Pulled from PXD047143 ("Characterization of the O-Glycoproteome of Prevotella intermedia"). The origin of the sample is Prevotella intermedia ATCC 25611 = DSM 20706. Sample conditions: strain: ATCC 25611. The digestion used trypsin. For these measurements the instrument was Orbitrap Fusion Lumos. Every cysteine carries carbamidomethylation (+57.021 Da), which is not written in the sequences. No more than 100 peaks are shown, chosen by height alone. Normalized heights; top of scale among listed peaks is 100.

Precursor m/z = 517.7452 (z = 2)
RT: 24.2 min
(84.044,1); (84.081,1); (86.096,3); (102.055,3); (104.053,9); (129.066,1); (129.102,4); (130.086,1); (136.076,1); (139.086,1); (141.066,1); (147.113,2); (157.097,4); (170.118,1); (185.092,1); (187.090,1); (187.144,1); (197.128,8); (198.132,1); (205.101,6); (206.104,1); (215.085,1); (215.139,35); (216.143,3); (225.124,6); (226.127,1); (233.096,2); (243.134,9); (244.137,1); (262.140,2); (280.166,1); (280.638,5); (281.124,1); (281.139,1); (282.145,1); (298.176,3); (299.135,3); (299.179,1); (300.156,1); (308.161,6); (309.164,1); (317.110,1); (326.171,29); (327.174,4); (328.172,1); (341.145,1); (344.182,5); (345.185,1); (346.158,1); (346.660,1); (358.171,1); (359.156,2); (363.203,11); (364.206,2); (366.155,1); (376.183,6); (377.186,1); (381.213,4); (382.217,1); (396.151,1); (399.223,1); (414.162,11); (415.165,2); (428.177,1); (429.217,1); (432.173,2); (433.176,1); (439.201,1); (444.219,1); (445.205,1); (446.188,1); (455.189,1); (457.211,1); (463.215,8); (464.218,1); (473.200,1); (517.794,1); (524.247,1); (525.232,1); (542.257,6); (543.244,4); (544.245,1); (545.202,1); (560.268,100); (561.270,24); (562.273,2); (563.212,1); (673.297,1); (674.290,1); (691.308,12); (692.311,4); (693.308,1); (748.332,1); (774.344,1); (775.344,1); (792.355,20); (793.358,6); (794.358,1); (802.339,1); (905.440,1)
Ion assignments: y1+ (147.113), y2+ (262.140), y3+ (376.183), y4+ (463.215), y5+ (560.268), y5++ (280.638), y6+ (691.308), y6++ (346.158), y7+ (792.355), y8+ (905.440), b2+ (243.134), b3+ (344.182), y1-H2O+ (129.102), y1-NH3+ (130.086), y3-H2O+ (358.171), y3-NH3+ (359.156), y4-H2O+ (445.205), y4-NH3+ (446.188), y5-H2O+ (542.257), y5-NH3+ (543.244), y6-H2O+ (673.297), y7-H2O+ (774.344), y8-H2O++ (444.219), b2-H2O+ (225.124), b3-H2O+ (326.171), b4-H2O+ (457.211), a1+ (102.055), a2+ (215.139), int PS-CO (157.097), int PS (185.092), int TM-CO (205.101), int TM-H2O (215.085), int TM (233.096), int PSN-H2O (281.124), int PSN (299.135), int SND (317.110), int PSND (414.162), E-H2O immonium (84.044), K-NH3 immonium (84.081), L/I immonium (86.096), M immonium (104.053), int TM-CO isotope (206.104), a2+ isotope (216.143), b2-H2O+ isotope (226.127), b2+ isotope (244.137), y5++ isotope (281.139), b3-H2O+ isotope (327.174), b3+ isotope (345.185), y6++ isotope (346.660), y3+ isotope (377.186), int PSND isotope (415.165), y4+ isotope (464.218), y5-NH3+ isotope (544.245), y5+ isotope (561.270), y5+ 2nd isotope (562.273), y6+ isotope (692.311), y6+ 2nd isotope (693.308), y7-H2O+ isotope (775.344), y7+ isotope (793.358), y7+ 2nd isotope (794.358)
Peptide candidates:
#1 ELTMPSNDK (0.99)
Modifications: none | Elemental formula: C42H71N11O17S | Monoisotopic mass: 1033.4750 Da | Error: +0.8 ppm | Order not fixed by the main ion series: none